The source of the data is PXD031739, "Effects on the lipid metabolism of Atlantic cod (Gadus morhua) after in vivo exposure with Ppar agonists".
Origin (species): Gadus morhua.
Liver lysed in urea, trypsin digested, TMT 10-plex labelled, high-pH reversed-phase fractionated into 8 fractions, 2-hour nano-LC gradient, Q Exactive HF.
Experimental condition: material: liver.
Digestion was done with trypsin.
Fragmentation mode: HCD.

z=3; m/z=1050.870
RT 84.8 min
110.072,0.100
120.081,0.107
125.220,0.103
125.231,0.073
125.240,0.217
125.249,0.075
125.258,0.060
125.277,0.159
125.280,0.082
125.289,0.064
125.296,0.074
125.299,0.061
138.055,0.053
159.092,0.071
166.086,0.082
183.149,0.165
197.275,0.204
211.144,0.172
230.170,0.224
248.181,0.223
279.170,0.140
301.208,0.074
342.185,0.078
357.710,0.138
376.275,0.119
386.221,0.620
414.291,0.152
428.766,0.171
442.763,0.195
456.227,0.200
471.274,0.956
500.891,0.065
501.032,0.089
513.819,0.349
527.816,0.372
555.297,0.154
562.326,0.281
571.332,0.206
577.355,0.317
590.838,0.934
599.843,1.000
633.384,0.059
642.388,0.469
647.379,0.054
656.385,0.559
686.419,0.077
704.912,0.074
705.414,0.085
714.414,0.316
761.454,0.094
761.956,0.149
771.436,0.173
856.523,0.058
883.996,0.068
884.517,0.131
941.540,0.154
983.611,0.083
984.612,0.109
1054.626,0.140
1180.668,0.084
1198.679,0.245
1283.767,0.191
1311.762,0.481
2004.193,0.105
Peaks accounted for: 166.086 -> y1; 279.170 -> y2; 301.208 -> b1; 414.291 -> b2; 577.355 -> b3; 714.414 -> b4; 357.710 -> b4^2; 771.436 -> b5; 386.221 -> b5^2; 884.517 -> b6; 442.763 -> b6^2; 941.540 -> b7; 471.274 -> b7^2; 1054.626 -> b8; 527.816 -> b8^2; 571.332 -> b9^2; 1198.679 -> b10; 599.843 -> b10^2; 1311.762 -> b11; 656.385 -> b11^2; 704.912 -> b12^2; 761.454 -> b13^2; 883.996 -> b15^2; 562.326 -> b9-18^2; 1180.668 -> b10-18; 590.838 -> b10-18^2; 647.379 -> b11-18^2; 686.419 -> a4; 856.523 -> a6; 1283.767 -> a11; 183.149 -> internal-IP-28; 211.144 -> internal-IP; 342.185 -> internal-PIM; 456.227 -> internal-PIMN; 555.297 -> internal-PIMNV; 110.072 -> H immonium; 120.081 -> F immonium; 230.170 -> whole tag; 705.414 -> b12^2 13C; 761.956 -> b13^2 13C
Candidates, best first:
* (+229.16)-AIYHGLGLSGIPIMNVNNNC(+57.02)STGSTALF | 0.99
Formula: C135[13C]4H221N36[15N]O42S2
Calculated monoisotopic mass: 3149.5841 Da
Matched intensity: 76%
Source protein: Sterol carrier protein 2 (scp2a, A0A8C5AW63)
Position in protein: 88-115
Protein's organism: Gadus morhua
Observed mass: 3149.588 Da
Peptide ends: one end was not made by the enzyme
Residues the ladder does not order: M14-N15, V16-A26